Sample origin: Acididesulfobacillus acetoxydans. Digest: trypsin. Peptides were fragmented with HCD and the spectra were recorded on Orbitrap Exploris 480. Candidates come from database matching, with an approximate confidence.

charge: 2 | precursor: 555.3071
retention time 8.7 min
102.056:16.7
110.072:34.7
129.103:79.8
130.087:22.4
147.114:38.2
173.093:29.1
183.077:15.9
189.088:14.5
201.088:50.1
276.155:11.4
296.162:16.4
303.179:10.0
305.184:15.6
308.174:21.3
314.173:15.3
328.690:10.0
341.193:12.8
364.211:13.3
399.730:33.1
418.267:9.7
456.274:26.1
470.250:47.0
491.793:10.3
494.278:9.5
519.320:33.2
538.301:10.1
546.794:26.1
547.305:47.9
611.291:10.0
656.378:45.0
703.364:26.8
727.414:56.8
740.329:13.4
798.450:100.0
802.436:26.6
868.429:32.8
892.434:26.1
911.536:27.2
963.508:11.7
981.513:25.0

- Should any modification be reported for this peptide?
  Nope.

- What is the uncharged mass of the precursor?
  Computed: 1108.600 Da. Method: (m/z − 1.00728) × 2.

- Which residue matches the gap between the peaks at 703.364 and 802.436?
  The residue matching the gap of 99.072 is valine (V), residue mass 99.068.

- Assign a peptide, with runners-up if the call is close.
  AVHVAINEEK
Posterior probability: 90%

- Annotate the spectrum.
  102.056 is Imm-E, 110.072 is Imm-H, 129.103 is y1-H2O, 130.087 is y1-NH3, 147.114 is y1, 276.155 is y2, 308.174 is b3, 470.250 is y8^2, 546.794 is parent-NH3^2, 703.364 is y6, 802.436 is y7, 963.508 is b9
Likely also present: KLKEGFMEK (2+, m/z 555.30): 611.291 is y5, 740.329 is y6, 868.429 is y7, 981.513 is y8